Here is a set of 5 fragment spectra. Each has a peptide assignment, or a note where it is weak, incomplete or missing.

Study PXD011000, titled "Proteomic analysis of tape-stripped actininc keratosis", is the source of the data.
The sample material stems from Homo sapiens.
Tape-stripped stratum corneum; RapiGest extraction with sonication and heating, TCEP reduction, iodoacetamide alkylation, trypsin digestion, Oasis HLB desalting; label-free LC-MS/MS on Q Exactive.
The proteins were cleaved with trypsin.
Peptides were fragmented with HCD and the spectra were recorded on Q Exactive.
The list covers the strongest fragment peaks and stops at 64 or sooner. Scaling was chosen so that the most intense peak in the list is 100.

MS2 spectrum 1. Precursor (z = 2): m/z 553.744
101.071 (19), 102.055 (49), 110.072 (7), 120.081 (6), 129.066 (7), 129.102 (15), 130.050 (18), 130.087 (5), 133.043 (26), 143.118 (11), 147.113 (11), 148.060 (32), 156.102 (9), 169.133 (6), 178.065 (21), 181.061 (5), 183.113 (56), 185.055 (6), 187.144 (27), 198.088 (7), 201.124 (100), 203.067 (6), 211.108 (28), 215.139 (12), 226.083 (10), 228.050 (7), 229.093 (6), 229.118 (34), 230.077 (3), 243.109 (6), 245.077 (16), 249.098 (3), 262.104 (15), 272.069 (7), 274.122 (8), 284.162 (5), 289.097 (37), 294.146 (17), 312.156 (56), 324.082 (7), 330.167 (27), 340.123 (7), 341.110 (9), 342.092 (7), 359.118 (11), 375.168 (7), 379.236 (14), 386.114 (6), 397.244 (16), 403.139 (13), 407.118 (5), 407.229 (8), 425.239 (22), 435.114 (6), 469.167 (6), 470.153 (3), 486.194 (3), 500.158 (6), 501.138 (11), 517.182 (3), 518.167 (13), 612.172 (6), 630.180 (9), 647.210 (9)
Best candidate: EVTIC(cam)QNNE, probability 0.98
Ions assigned: immonium Q at 101.07 | a1 at 102.06 | y1-H2O at 130.05 | immonium C(cam) at 133.04 | y1 at 148.06 | internal-TI-CO at 187.14 | a2 at 201.12 | b2-H2O at 211.11 | internal-TI at 215.14 | internal-NN at 229.09 | b2 at 229.12 | internal-QN at 243.11 | y2-NH3 at 245.08 | y2 at 262.10 | internal-IC(cam) at 274.12 | internal-C(cam)Q at 289.10 | b3-H2O at 312.16 | b3 at 330.17 | y3-NH3 at 359.12 | internal-TIC(cam) at 375.17 | internal-C(cam)QN at 403.14 | b4-H2O at 425.24 | y4-H2O at 486.19 | internal-C(cam)QNN at 517.18 | y5-NH3 at 647.21

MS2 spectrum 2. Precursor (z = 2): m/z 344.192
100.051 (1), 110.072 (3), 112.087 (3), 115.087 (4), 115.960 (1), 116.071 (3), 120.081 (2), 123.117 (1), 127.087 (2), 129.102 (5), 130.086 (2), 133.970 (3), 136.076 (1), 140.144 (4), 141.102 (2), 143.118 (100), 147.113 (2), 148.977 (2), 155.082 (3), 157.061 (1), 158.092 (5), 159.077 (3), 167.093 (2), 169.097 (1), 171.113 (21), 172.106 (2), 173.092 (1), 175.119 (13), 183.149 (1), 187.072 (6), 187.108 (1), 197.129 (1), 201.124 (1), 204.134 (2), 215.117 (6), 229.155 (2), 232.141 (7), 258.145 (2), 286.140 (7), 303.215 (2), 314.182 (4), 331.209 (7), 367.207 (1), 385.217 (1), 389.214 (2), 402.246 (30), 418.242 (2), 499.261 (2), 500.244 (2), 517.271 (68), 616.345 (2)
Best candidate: AVDAVGR, probability 0.99
Ions assigned: immonium R-NH3 at 112.09 | a2 at 143.12 | y1-NH3 at 158.09 | internal-DA-CO at 159.08 | b2 at 171.11 | y1 at 175.12 | internal-DA at 187.07 | y2-NH3 at 215.12 | y2 at 232.14 | a3 at 258.15 | b3 at 286.14 | y3-NH3 at 314.18 | y3 at 331.21 | y4-NH3 at 385.22 | y4 at 402.25 | y5-H2O at 499.26 | y5-NH3 at 500.24 | y5 at 517.27 | y6 at 616.35

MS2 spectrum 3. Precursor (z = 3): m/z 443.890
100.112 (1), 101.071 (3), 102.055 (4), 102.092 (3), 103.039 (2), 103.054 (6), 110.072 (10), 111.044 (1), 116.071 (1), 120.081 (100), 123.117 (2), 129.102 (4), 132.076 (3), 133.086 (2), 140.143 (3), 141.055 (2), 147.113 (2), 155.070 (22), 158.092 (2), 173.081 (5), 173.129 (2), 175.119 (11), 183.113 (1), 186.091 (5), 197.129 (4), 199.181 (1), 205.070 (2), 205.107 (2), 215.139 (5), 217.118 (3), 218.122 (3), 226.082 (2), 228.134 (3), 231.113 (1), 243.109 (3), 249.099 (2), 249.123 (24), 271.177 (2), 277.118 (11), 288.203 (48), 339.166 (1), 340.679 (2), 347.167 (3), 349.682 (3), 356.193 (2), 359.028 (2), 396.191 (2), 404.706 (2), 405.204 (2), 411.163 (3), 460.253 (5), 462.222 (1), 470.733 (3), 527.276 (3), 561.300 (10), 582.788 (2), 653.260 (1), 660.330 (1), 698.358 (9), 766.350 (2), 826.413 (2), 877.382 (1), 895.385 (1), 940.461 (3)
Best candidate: FEINQHTGDLR, probability 0.99
Ions assigned: immonium Q at 101.07 | immonium E at 102.06 | immonium H at 110.07 | immonium F at 120.08 | y1-NH3 at 158.09 | y1 at 175.12 | internal-IN at 228.13 | internal-NQ at 243.11 | a2 at 249.12 | y2-NH3 at 271.18 | b2 at 277.12 | y2 at 288.20 | y6-H2O^2 at 340.68 | y6^2 at 349.68 | internal-INQ at 356.19 | y7-H2O^2 at 404.71 | internal-HTGD at 411.16 | y4 at 460.25 | y8-NH3^2 at 462.22 | y8^2 at 470.73 | y9^2 at 527.28 | y5 at 561.30 | y10-H2O^2 at 582.79 | y6 at 698.36 | y7 at 826.41 | y8 at 940.46

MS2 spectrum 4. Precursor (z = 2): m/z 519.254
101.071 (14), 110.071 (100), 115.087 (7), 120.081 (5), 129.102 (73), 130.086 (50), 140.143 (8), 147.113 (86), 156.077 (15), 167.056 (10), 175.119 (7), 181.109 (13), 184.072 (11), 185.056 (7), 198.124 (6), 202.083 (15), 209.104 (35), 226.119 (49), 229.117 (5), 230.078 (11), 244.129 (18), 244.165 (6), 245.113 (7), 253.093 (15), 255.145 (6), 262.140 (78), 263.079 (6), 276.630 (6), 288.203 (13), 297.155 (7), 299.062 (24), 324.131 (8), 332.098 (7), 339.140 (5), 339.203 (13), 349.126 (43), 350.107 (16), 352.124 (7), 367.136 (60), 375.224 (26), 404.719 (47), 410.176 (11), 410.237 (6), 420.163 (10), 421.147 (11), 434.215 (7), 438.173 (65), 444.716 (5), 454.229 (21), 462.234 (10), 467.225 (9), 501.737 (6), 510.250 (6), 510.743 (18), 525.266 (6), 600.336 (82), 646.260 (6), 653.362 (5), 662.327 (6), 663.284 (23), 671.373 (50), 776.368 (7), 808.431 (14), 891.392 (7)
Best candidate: NDHAPQIDK, probability 0.99
Ions assigned: immonium Q at 101.07 | immonium H at 110.07 | y1-H2O at 129.10 | y1-NH3 at 130.09 | y1 at 147.11 | internal-HA-CO at 181.11 | internal-PQ-CO at 198.12 | a2 at 202.08 | internal-HA at 209.10 | internal-PQ at 226.12 | internal-ID at 229.12 | b2 at 230.08 | y2-H2O at 244.13 | y2-NH3 at 245.11 | internal-DH at 253.09 | y2 at 262.14 | internal-APQ at 297.16 | internal-DHA at 324.13 | a3 at 339.14 | internal-PQI at 339.20 | b3-H2O at 349.13 | b3-NH3 at 350.11 | b3 at 367.14 | y3 at 375.22 | y7^2 at 404.72 | a4 at 410.18 | internal-APQI at 410.24 | b4-H2O at 420.16 | b4-NH3 at 421.15 | internal-HAPQ at 434.22 | b4 at 438.17 | internal-PQID at 454.23 | y8^2 at 462.23 | parent-H2O^2 at 510.25 | parent-NH3^2 at 510.74 | y5 at 600.34 | b6-NH3 at 646.26 | y6-H2O at 653.36 | b6 at 663.28 | y6 at 671.37 | b7 at 776.37 | y7 at 808.43 | b8 at 891.39

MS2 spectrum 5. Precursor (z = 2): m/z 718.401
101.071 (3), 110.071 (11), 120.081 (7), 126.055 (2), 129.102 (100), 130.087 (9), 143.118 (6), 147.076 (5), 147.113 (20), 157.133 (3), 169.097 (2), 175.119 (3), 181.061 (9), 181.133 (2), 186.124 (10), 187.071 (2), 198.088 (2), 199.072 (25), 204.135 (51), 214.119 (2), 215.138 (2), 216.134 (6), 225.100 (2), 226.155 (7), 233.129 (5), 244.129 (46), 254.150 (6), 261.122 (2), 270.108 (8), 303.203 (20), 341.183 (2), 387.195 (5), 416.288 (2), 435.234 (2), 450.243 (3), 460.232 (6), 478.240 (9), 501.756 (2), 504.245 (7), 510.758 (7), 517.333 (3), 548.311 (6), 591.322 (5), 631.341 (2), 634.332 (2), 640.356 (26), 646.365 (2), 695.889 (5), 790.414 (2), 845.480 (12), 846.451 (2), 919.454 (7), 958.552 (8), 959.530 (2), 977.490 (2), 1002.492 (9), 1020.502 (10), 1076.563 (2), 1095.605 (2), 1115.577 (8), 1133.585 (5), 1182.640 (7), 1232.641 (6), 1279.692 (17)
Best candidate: (cam)-VPSHLQAETLVGK, probability 0.70 / something unlisted, probability 0.30
Ions assigned: immonium Q at 101.07 | immonium H at 110.07 | a1 at 129.10 | y1-NH3 at 130.09 | y1 at 147.11 | y2-H2O at 186.12 | y2 at 204.14 | internal-TL at 215.14 | internal-SH at 225.10 | a2 at 226.16 | b2 at 254.15 | y3 at 303.20 | b3 at 341.18 | b7-NH3^2 at 387.20 | y4 at 416.29 | internal-PSHL at 435.23 | a4 at 450.24 | b8^2 at 460.23 | b4 at 478.24 | b9-H2O^2 at 501.76 | b9^2 at 510.76 | y5 at 517.33 | y10^2 at 548.31 | b5 at 591.32 | y12-H2O^2 at 631.34 | internal-PSHLQA at 634.33 | y12^2 at 640.36 | y6 at 646.37 | b7 at 790.41 | y8 at 845.48 | b8 at 919.45 | y9 at 958.55 | b9-H2O at 1002.49 | b9 at 1020.50 | y10 at 1095.61 | b10-H2O at 1115.58 | b10 at 1133.59 | y11 at 1182.64 | b11 at 1232.64 | y12 at 1279.69